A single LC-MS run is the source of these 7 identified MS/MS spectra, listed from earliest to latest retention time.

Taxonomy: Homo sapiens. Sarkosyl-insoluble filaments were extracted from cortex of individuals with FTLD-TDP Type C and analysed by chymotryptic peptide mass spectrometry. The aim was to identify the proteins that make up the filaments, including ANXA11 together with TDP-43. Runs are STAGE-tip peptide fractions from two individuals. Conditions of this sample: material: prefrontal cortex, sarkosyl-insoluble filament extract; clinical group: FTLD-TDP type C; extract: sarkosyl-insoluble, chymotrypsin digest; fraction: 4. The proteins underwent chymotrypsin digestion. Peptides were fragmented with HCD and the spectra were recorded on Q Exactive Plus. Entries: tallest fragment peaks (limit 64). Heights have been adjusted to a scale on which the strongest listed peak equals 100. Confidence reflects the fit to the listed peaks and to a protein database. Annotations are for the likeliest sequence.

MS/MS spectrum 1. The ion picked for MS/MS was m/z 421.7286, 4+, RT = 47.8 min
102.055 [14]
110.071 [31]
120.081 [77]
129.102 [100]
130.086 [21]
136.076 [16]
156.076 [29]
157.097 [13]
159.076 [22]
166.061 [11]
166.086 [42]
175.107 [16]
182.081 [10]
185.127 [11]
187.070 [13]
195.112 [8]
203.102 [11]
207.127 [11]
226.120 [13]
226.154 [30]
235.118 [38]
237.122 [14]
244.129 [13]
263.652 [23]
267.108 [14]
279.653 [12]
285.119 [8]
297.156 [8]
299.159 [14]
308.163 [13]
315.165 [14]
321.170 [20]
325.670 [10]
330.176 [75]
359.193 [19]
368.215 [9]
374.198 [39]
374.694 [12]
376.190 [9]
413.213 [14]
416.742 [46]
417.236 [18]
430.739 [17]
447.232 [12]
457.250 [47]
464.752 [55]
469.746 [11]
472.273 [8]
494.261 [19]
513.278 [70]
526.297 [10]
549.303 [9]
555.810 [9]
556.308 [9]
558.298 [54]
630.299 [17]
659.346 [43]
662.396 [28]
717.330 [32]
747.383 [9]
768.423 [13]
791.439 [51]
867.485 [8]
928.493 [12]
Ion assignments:
120.08  F immonium
330.18  b6^2
513.28  y8^2
464.75  y7^2
791.44  y6
457.25  KRGD internal
659.35  b6
166.09  y1
110.07  H immonium
662.40  y5
321.17  b6-18^2
175.11  a2
102.06  E immonium
157.10  b3-18^2
928.49  y7
447.23  b8^2
203.10  b2
747.38  PHELRN internal
Proposed sequence: TTKRGDPHELRNIF, confident

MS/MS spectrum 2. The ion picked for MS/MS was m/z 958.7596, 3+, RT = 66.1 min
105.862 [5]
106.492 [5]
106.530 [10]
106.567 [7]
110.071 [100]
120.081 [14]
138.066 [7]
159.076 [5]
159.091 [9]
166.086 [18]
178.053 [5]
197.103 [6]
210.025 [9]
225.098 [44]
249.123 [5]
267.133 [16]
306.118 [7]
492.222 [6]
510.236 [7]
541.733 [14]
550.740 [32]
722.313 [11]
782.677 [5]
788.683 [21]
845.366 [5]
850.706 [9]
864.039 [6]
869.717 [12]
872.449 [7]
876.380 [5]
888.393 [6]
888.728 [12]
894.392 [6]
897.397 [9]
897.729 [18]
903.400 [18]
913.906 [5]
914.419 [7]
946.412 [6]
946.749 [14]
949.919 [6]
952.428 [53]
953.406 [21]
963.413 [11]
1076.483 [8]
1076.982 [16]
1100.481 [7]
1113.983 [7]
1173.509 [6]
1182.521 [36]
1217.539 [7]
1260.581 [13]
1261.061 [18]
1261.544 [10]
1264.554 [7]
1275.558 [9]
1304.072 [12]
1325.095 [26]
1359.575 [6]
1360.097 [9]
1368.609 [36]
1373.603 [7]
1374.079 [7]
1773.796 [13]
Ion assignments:
110.07  H immonium
952.43  parent-18^3
225.10  b2
1368.61  y26^2
1182.52  b23^2
550.74  b10^2
1325.10  y25^2
166.09  y1
267.13  y2
1076.98  b21^2 13C
120.08  F immonium
541.73  b10-18^2
1773.80  y17
1260.58  y24^2
1304.07  b25^2
722.31  y6
1360.10  y26-17^2
1275.56  b24^2
159.09  W immonium
1076.48  b21^2
1100.48  b10
510.24  y4
197.10  a2
492.22  y4-18
1173.51  b23-18^2
888.39  b8
159.08  GT internal
249.12  y2-18
913.91  b18^2
Proposed sequence: HSESGSFRPDSPGSGNARPNNPDWGTF isolated at M+1, fairly confident

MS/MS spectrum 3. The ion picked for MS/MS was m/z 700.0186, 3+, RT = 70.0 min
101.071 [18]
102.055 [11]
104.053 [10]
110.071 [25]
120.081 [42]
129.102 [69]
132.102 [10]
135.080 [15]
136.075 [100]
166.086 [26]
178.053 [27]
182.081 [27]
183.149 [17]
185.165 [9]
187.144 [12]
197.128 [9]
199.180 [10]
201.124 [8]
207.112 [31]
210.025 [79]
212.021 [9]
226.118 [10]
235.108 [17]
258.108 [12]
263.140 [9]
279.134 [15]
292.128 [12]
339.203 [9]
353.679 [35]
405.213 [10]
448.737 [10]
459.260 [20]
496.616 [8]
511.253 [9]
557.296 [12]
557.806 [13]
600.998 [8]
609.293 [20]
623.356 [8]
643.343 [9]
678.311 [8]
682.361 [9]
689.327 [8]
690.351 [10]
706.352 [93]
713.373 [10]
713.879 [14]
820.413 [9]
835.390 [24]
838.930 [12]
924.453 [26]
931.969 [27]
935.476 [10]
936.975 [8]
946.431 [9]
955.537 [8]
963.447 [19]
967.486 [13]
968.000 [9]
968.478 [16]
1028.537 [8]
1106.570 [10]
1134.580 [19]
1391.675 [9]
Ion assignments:
136.08  Y immonium
706.35  y6
120.08  F immonium
353.68  y6^2
207.11  a2
931.97  y16^2
182.08  y1
924.45  b8
835.39  y7
459.26  TFPI internal
609.29  y5
963.45  y8
1134.58  b10
101.07  Q immonium
235.11  b2
967.49  y17^2
838.93  y14^2
292.13  b3
258.11  QE internal
102.06  E immonium
946.43  y8-17
339.20  PIQ internal
511.25  b9^2
1391.68  b12
689.33  y6-17
Proposed sequence: YAGEVRTFPIQEPPSRSY isolated at M+1, confident

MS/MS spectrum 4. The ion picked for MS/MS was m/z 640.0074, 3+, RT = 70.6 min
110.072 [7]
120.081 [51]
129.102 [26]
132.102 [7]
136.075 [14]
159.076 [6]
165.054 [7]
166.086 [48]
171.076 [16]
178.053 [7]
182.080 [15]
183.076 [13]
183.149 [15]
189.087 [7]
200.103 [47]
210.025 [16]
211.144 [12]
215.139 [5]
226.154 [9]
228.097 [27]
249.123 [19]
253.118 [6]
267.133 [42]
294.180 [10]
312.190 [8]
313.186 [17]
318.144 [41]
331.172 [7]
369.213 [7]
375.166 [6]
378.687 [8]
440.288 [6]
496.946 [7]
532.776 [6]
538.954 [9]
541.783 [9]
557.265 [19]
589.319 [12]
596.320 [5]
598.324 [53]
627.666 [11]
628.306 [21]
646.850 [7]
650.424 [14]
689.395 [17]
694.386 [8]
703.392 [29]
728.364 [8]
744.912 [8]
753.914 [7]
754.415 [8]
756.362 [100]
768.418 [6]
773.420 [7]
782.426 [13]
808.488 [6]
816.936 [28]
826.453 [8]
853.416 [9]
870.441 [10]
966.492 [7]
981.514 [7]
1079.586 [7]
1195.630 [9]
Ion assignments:
756.36  b7
598.32  b11^2
120.08  F immonium
166.09  y1
200.10  AQ internal
267.13  y2
703.39  b13^2
816.94  b16-18^2
628.31  b6
249.12  y2-18
557.27  b5
171.08  ST-18 internal
183.15  LP-28 internal
650.42  PKTLPL internal
782.43  b15^2
589.32  b11-18^2
211.14  LP internal
294.18  TLP-18 internal
541.78  b10^2
226.15  PK internal
1195.63  b11
853.42  b8
744.91  b14-18^2
728.36  a7
694.39  b13-18^2
312.19  TLP internal
378.69  b7^2
754.42  b14^2 13C
753.91  b14^2
773.42  b15-18^2
331.17  b3
369.21  PLTG internal
189.09  ST internal
646.85  b12^2
981.51  b9
532.78  b10-18^2
440.29  PKTL internal
159.08  TG internal
215.14  TL internal
Proposed sequence: SRSPEAQPKTLPLTGSTF isolated at M+1, confident

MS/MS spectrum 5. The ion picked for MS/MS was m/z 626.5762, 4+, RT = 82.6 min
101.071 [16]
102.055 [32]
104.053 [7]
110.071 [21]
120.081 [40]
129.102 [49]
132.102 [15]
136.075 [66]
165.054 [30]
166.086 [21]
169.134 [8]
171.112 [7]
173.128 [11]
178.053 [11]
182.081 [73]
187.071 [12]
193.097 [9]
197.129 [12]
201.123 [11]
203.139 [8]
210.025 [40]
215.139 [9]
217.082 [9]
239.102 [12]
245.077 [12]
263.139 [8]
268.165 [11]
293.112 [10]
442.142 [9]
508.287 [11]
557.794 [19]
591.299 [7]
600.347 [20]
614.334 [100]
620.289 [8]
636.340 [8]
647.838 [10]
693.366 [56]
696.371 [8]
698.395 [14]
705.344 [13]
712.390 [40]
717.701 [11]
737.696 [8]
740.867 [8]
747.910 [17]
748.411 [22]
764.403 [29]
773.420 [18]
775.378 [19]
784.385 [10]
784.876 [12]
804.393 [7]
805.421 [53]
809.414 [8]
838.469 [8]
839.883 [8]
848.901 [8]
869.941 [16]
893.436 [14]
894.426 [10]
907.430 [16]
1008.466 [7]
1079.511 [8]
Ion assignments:
614.33  b10^2
182.08  y1
136.08  Y immonium
693.37  y6
805.42  b14^2
712.39  b12^2
102.06  E immonium
764.40  y7
748.41  b13^2 13C
557.79  b9^2
747.91  b13^2
101.07  Q immonium
869.94  b15^2
893.44  y8
245.08  DE internal
239.10  y2
197.13  PV internal
187.07  AD internal
268.17  GIP internal
508.29  y4
717.70  b19^3
217.08  DE-28 internal
1079.51  y10
169.13  PV-28 internal
636.34  y5
1008.47  y9
104.05  M immonium
171.11  GI internal
Proposed sequence: M[Oxidation]RQRELQVGIPVADEAGQRLGY isolated at M+1, confident

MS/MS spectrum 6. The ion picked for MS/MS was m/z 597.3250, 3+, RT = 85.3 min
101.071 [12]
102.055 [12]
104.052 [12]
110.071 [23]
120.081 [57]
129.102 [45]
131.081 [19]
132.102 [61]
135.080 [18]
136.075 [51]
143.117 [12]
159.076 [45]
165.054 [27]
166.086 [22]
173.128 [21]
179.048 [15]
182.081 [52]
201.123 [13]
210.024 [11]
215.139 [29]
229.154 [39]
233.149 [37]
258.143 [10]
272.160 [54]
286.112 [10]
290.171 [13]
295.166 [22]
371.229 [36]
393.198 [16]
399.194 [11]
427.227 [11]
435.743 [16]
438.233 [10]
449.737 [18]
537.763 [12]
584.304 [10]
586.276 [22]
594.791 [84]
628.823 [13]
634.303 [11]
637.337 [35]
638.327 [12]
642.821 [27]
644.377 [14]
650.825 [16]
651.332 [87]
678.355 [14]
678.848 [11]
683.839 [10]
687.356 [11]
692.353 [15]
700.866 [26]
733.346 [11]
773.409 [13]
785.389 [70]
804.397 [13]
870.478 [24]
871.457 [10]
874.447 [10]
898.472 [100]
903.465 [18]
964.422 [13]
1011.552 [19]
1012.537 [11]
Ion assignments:
651.33  b12^2
594.79  b11^2
132.10  y1
120.08  F immonium
272.16  y3-18
233.15  y2
371.23  y4-18
215.14  y2-18
642.82  b12-17^2
700.87  b13^2
586.28  b11-17^2
903.47  b8
692.35  b13-17^2
804.40  b7
290.17  y3
102.06  E immonium
537.76  b10^2
258.14  VGT internal
286.11  NGN internal
Proposed sequence: RDKFGEAVNGNLVVGTL isolated at M+1, confident

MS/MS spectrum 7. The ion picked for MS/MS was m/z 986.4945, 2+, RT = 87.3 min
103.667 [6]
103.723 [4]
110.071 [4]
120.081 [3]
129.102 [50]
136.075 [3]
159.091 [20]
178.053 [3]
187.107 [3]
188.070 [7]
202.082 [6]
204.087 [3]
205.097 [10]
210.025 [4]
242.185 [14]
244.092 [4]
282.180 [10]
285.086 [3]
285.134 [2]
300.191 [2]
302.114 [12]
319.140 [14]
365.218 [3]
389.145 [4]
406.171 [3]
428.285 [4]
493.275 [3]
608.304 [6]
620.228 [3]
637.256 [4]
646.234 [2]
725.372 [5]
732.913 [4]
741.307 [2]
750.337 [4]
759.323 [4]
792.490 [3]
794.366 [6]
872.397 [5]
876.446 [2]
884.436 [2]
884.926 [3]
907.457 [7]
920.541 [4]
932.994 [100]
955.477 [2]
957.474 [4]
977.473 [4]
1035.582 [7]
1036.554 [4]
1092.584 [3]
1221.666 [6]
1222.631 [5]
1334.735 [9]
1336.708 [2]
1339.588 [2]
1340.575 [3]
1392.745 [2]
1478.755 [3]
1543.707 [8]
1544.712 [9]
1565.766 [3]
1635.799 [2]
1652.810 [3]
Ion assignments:
159.09  W immonium
319.14  y2
302.11  y2-17
282.18  b3-18
205.10  y1
1544.71  y15 13C
1334.74  b13
1543.71  y15
1035.58  b10
1221.67  b12
608.30  PGPIQN[Deamidated] internal
920.54  b9
637.26  y6
977.47  parent-17^2
750.34  y7
389.15  y3-17
428.29  b4
365.22  PGPI internal
620.23  y6-17
792.49  b8
493.28  PGPIQ internal
406.17  y3
187.11  b2
1478.76  b15
1092.58  b11
300.19  b3
1635.80  b17-17
884.44  y17-17^2
Proposed sequence: VSLKPGPIQN[Deamidated]GELGSSSNW isolated at M+1, fairly confident